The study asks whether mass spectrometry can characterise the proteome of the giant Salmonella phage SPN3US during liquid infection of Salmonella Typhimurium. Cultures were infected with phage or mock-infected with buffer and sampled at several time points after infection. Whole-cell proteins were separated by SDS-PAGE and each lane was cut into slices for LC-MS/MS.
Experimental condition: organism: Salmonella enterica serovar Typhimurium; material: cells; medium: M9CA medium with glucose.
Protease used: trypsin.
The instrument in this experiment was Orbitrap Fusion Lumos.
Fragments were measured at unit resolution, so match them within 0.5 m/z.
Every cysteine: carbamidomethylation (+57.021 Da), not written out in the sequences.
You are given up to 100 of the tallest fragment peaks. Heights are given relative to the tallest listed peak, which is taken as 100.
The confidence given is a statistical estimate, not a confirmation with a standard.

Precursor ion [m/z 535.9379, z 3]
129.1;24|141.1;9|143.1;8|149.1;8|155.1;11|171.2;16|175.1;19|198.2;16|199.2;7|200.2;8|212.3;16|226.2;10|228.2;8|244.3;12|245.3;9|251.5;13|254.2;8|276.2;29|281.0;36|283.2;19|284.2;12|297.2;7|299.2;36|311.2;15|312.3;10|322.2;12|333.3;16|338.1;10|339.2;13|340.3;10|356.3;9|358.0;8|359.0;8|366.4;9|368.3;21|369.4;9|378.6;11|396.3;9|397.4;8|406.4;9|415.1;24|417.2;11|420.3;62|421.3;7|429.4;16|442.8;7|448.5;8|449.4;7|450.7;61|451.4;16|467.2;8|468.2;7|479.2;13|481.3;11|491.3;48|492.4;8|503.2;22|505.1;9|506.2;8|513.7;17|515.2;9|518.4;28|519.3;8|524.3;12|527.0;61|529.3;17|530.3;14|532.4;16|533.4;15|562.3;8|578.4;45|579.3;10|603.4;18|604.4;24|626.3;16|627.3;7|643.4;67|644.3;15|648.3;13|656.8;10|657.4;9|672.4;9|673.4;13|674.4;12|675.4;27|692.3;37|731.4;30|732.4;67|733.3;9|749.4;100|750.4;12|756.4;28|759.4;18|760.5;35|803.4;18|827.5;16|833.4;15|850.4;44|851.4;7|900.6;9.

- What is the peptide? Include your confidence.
  1. KM(ox)PGVNLTGNSASGTR, 99%

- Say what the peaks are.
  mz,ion
175.1,y(1)
276.2,y(2) or b(2)
322.2,b(6)²⁺
333.3,y(3)
420.3,y(4)
421.3,y(4) isotope
429.4,b(8)²⁺
491.3,y(5)
492.4,y(5) isotope
529.3,b(5)
578.4,y(6)
579.3,y(6) isotope
626.3,b(6)-NH3
627.3,b(6)-NH3 isotope
643.4,b(6)
644.3,b(6) isotope
692.3,y(7)
749.4,y(8)
750.4,y(8) isotope
756.4,b(7)
850.4,y(9)
851.4,y(9) isotope

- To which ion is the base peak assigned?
  Peak at m/z 749.4, assigned y(8): the last 8 residues (GNSASGTR), charge 1+.

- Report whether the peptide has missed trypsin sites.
  Cleavage was missed after K1, for a total of 1.

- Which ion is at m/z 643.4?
  The ion at m/z 643.4 is b(6), corresponding to the first 6 residues (KMPGVN), charge 1+.